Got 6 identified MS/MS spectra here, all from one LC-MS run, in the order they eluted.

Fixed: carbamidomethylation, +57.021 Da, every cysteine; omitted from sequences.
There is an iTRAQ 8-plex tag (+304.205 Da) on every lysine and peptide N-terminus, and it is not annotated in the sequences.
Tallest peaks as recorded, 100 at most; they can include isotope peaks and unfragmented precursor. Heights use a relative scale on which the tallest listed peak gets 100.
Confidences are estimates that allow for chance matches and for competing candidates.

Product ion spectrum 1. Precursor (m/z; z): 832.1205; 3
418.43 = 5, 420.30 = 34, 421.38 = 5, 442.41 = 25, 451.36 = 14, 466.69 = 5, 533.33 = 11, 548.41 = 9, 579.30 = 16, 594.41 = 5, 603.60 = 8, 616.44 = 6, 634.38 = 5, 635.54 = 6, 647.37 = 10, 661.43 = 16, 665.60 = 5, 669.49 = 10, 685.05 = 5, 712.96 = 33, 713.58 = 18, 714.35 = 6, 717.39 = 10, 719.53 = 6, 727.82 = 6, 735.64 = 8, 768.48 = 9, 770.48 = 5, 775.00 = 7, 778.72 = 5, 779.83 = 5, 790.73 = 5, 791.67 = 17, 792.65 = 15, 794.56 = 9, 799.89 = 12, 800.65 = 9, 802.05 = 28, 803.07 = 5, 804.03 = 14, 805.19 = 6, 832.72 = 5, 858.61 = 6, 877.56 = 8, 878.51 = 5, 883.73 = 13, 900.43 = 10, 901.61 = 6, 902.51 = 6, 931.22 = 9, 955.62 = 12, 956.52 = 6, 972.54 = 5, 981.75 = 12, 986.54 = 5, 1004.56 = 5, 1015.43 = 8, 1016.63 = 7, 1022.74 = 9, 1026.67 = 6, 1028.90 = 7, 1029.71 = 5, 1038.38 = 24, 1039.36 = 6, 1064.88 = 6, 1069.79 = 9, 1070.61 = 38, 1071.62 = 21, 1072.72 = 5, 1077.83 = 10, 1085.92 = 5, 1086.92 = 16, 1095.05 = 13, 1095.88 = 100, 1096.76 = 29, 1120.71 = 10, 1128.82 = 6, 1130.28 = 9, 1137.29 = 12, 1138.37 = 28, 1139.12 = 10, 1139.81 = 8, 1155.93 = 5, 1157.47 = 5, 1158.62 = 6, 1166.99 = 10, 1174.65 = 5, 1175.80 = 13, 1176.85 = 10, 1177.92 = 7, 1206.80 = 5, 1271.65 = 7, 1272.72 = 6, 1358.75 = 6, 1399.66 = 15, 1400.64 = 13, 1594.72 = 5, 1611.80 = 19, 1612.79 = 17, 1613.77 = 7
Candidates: {"DLTTGYDSNQPDKK": 0.99}
PTMs: only the fixed ones
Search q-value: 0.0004
Protein match: Phosphoglucomutase 2 (Pgm2, F7FLB2)
Annotated peaks: [(420.30, "b1"), (421.38, "b1 13C"), (442.41, "y2²⁺"), (451.36, "y1"), (533.33, "b2"), (548.41, "y4²⁺"), (579.30, "b8²⁺"), (616.44, "b3-H2O"), (634.38, "b3"), (669.49, "y6²⁺"), (712.96, "y7²⁺"), (717.39, "b4-H2O"), (770.48, "y8²⁺"), (883.73, "y2"), (931.22, "y11²⁺"), (955.62, "b6"), (956.52, "b6 13C"), (981.75, "y12²⁺"), (1022.74, "b13²⁺"), (1038.38, "y13²⁺"), (1070.61, "b7"), (1071.62, "b7 13C"), (1077.83, "y4-H2O"), (1095.88, "y4"), (1096.76, "y4 13C"), (1206.80, "y5-NH3"), (1271.65, "b9"), (1272.72, "b9 13C"), (1399.66, "b10"), (1400.64, "b10 13C"), (1611.80, "b12"), (1612.79, "b12 13C")]

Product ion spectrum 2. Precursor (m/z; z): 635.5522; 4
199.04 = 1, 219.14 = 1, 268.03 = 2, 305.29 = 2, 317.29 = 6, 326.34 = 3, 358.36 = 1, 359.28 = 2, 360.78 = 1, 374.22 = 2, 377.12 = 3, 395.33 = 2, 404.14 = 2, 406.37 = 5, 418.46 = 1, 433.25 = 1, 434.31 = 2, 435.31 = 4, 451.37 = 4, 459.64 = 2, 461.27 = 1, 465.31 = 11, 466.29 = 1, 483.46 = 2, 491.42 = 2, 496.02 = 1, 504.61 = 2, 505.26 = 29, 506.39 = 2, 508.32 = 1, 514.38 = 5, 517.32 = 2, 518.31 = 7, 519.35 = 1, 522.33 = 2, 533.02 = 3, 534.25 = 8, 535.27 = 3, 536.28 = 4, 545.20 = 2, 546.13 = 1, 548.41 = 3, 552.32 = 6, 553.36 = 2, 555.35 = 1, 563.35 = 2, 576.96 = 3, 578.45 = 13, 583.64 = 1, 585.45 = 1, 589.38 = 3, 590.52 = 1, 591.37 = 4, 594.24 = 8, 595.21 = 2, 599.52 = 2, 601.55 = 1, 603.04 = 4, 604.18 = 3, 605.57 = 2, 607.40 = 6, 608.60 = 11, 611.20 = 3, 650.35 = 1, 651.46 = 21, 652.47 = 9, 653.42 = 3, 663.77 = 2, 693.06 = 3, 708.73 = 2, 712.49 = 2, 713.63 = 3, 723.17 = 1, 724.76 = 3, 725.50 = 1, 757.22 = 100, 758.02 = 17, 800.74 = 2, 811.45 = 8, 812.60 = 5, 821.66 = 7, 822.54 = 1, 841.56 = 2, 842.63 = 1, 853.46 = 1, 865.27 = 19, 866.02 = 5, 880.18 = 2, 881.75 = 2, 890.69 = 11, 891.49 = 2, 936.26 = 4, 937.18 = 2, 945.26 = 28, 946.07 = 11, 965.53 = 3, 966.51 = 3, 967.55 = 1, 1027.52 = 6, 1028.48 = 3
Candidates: {"CSVCSEPIM[+15.9949]PEPGRDETVR": 0.99}
PTMs: oxidation on M9
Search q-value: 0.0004
Annotated peaks: [(465.31, "b1"), (466.29, "b1 13C"), (505.26, "y13³⁺"), (534.25, "b2-H2O"), (535.27, "b2-H2O 13C"), (552.32, "b2"), (553.36, "b2 13C"), (578.45, "y10²⁺"), (651.46, "b3"), (652.47, "b3 13C"), (757.22, "y13²⁺"), (811.45, "b4"), (812.60, "b4 13C"), (865.27, "y15²⁺"), (945.26, "y16²⁺"), (1027.52, "b6"), (1028.48, "b6 13C")]

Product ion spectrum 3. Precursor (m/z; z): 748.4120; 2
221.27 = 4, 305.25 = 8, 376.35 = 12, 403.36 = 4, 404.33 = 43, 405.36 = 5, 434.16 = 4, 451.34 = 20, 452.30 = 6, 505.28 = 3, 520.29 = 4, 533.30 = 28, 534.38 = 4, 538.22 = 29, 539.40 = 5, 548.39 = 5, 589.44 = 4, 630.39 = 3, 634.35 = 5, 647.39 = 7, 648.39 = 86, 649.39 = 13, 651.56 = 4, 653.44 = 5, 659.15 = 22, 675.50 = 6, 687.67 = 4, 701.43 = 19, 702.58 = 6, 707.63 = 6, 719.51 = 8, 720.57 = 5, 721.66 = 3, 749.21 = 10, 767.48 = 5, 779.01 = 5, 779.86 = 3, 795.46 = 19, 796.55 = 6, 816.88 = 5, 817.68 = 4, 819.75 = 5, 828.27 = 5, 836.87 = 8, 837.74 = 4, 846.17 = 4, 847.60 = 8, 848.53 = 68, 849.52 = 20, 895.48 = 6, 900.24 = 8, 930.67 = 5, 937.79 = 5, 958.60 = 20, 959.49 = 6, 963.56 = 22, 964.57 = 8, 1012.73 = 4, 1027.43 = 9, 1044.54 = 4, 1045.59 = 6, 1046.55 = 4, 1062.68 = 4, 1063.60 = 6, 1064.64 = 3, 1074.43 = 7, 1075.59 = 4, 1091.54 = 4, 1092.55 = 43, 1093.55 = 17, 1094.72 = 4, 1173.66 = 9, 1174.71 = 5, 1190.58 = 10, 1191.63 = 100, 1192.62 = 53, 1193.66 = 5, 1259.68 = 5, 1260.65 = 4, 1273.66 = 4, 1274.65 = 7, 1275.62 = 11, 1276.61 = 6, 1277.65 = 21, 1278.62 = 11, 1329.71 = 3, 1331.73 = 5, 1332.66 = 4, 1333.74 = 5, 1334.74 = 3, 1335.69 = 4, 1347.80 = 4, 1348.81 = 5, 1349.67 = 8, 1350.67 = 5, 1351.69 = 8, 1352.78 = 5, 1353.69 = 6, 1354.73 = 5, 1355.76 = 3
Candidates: {"VEDFYSK": 0.99}
PTMs: only the fixed ones
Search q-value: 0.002
Protein match: Microtubule-actin cross-linking factor 1 (Macf1, D3ZHV2)
Annotated peaks: [(376.35, "a1"), (404.33, "b1"), (405.36, "b1 13C"), (451.34, "y1"), (452.30, "y1 13C"), (505.28, "a2"), (533.30, "b2"), (534.38, "b2 13C"), (630.39, "b3-H2O"), (648.39, "b3"), (649.39, "b3 13C"), (701.43, "y3"), (702.58, "y3 13C"), (767.48, "a4"), (795.46, "b4"), (796.55, "b4 13C"), (848.53, "y4"), (849.52, "y4 13C"), (958.60, "b5"), (959.49, "b5 13C"), (963.56, "y5"), (964.57, "y5 13C"), (1045.59, "b6"), (1046.55, "b6 13C"), (1092.55, "y6"), (1093.55, "y6 13C")]

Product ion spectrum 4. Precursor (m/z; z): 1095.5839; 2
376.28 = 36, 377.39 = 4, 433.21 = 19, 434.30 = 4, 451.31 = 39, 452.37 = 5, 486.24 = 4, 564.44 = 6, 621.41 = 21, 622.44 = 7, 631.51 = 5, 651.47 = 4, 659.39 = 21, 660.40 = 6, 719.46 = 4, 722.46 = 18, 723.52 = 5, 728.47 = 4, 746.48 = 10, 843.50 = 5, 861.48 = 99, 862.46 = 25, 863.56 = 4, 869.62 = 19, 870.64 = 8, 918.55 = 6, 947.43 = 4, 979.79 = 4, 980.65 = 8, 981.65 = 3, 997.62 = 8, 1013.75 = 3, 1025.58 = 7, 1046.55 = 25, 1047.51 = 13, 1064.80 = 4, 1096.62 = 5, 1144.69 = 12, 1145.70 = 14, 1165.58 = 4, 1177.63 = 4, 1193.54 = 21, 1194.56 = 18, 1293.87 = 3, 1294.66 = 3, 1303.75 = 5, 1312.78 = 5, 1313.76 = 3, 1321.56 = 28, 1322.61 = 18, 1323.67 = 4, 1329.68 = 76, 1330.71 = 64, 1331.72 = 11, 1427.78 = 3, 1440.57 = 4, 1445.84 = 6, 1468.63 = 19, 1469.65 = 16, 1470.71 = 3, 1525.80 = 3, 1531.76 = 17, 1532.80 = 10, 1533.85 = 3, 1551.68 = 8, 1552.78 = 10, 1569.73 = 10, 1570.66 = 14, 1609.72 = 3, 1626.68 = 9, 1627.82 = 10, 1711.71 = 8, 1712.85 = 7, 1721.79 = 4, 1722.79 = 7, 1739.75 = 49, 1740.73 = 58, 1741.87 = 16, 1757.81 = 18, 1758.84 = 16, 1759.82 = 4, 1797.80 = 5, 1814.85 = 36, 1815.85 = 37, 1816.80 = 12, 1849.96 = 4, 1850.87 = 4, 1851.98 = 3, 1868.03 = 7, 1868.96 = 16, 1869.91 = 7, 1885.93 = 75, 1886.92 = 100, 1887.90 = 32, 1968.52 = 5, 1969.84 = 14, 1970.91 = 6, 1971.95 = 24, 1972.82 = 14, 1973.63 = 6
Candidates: {"AGPESDGQFQFTGIK": 0.99}
PTMs: only the fixed ones
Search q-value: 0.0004
Annotated peaks: [(376.28, "b1"), (377.39, "b1 13C"), (433.21, "b2"), (451.31, "y1"), (452.37, "y1 13C"), (564.44, "y2"), (621.41, "y3"), (622.44, "y3 13C"), (631.51, "a4"), (659.39, "b4"), (660.40, "b4 13C"), (722.46, "y4"), (723.52, "y4 13C"), (728.47, "b5-H2O"), (746.48, "b5"), (843.50, "b6-H2O"), (861.48, "b6"), (862.46, "b6 13C"), (869.62, "y5"), (870.64, "y5 13C"), (918.55, "b7"), (980.65, "y6-NH3"), (981.65, "y6-NH3 13C"), (997.62, "y6"), (1046.55, "b8"), (1047.51, "b8 13C"), (1144.69, "y7"), (1165.58, "a9"), (1193.54, "b9"), (1194.56, "b9 13C"), (1303.75, "b10-H2O"), (1312.78, "y9-NH3"), (1313.76, "y9-NH3 13C"), (1321.56, "b10"), (1322.61, "b10 13C"), (1329.68, "y9"), (1330.71, "y9 13C"), (1427.78, "y10-NH3"), (1468.63, "b11"), (1469.65, "b11 13C"), (1531.76, "y11"), (1532.80, "y11 13C"), (1551.68, "b12-H2O"), (1552.78, "b12-NH3"), (1569.73, "b12"), (1609.72, "b13-NH3"), (1626.68, "b13"), (1627.82, "b13 13C"), (1721.79, "b14-H2O"), (1722.79, "b14-NH3"), (1739.75, "b14"), (1757.81, "y13"), (1758.84, "y13 13C"), (1797.80, "y14-NH3"), (1814.85, "y14"), (1815.85, "y14 13C")]

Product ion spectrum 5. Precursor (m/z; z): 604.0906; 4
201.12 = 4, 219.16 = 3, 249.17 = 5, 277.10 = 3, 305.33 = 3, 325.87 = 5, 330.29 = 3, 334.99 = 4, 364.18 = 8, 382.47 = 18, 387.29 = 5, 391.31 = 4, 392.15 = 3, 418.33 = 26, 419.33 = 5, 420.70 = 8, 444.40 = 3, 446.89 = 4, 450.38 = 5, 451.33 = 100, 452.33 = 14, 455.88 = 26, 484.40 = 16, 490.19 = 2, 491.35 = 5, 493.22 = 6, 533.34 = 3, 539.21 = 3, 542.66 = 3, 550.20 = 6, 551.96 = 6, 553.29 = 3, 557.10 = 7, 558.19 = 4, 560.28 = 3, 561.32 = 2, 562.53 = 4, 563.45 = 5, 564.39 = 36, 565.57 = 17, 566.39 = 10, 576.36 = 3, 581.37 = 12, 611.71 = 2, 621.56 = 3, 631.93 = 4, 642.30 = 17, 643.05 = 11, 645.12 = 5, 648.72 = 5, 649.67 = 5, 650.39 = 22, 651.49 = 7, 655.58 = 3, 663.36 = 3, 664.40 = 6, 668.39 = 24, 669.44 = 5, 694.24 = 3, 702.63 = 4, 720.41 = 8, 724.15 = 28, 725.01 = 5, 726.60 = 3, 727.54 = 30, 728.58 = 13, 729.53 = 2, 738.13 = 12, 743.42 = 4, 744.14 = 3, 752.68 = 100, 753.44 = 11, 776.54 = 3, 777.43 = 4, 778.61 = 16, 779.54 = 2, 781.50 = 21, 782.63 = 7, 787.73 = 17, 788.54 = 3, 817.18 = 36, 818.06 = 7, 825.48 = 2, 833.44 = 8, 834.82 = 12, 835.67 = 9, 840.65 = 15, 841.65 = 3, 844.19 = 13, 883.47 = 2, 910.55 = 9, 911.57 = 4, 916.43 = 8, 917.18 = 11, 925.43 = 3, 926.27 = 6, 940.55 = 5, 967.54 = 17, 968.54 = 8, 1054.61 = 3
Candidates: {"LYSLEGYGTDAVIYIK": 0.99}
PTMs: only the fixed ones
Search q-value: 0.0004
Protein match: [Pyruvate dehydrogenase (acetyl-transferring)] kinase isozyme 1, mitochondrial (Pdk1, Q63065)
Annotated peaks: [(418.33, "b1"), (419.33, "b1 13C"), (451.33, "y1"), (452.33, "y1 13C"), (455.88, "b5²⁺"), (484.40, "b6²⁺"), (564.39, "y2"), (565.57, "y2 13C"), (581.37, "b2"), (642.30, "y9²⁺"), (650.39, "b3-H2O"), (651.49, "b3-H2O 13C"), (668.39, "b3"), (669.44, "b3 13C"), (724.15, "y10²⁺"), (727.54, "y3"), (728.58, "y3 13C"), (738.13, "b11²⁺"), (752.68, "y11²⁺"), (778.61, "b12-H2O²⁺"), (781.50, "b4"), (782.63, "b4 13C"), (787.73, "b12²⁺"), (817.18, "y12²⁺"), (840.65, "y4"), (841.65, "y4 13C"), (844.19, "b13²⁺"), (910.55, "b5"), (911.57, "b5 13C"), (917.18, "y14²⁺"), (967.54, "b6"), (968.54, "b6 13C")]

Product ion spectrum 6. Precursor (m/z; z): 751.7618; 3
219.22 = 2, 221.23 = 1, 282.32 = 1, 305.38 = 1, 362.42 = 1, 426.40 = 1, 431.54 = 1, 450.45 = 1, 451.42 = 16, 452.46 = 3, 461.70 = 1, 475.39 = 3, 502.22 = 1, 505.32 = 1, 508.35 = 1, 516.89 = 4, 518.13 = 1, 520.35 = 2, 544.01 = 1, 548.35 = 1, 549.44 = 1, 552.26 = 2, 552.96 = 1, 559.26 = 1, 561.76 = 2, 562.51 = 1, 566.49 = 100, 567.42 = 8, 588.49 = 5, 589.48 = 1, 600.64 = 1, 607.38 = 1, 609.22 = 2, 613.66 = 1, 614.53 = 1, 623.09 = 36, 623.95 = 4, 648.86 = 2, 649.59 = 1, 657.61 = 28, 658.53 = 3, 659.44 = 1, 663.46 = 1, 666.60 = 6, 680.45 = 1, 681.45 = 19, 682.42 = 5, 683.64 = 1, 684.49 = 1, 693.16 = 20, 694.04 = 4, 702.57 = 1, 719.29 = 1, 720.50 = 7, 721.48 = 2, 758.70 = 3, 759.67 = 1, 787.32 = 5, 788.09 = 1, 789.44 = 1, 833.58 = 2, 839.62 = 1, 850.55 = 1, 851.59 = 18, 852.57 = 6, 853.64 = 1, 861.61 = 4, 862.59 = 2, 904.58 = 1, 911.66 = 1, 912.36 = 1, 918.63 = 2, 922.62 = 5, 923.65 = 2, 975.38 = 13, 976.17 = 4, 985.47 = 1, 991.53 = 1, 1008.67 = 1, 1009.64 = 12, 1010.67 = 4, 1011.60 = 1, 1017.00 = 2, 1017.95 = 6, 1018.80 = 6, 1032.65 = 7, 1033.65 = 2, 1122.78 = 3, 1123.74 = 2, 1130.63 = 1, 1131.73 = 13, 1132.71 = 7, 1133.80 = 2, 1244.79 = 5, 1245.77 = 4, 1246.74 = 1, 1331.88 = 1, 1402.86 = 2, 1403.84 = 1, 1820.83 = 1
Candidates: {"GLLCLGNVISALGDDK": 0.99}
PTMs: only the fixed ones
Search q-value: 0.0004
Protein match: Kinesin family member 4A (Kif4a, E9PSJ3)
Annotated peaks: [(451.42, "y1"), (452.46, "y1 13C"), (475.39, "b2"), (516.89, "b7²⁺"), (566.49, "y2 or b8²⁺"), (588.49, "b3"), (589.48, "b3 13C"), (623.09, "b9²⁺"), (657.61, "b10-H2O²⁺"), (666.60, "b10²⁺"), (681.45, "y3"), (682.42, "y3 13C"), (693.16, "b11-H2O²⁺"), (758.70, "b12²⁺"), (787.32, "b13²⁺"), (851.59, "y5"), (852.57, "y5 13C"), (861.61, "b5"), (862.59, "b5 13C"), (918.63, "b6"), (922.62, "y6"), (923.65, "y6 13C"), (1009.64, "y7"), (1010.67, "y7 13C"), (1032.65, "b7"), (1033.65, "b7 13C"), (1122.78, "y8"), (1123.74, "y8 13C"), (1131.73, "b8"), (1132.71, "b8 13C"), (1244.79, "b9"), (1245.77, "b9 13C"), (1331.88, "b10")]

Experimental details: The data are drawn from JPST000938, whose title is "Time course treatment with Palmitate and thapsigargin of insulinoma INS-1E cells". The specimen is from Rattus rattus. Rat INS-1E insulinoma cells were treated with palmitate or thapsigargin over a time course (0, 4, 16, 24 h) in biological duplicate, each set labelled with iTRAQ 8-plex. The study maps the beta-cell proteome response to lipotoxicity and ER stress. Sample details: material: INS-1E insulinoma cells; strain: INS-1E. Proteolytic enzyme: trypsin. Tandem mass spectra were obtained on LTQ Orbitrap Velos by means of CID fragmentation. Low-resolution MS/MS; allow 0.5 m/z on fragment masses.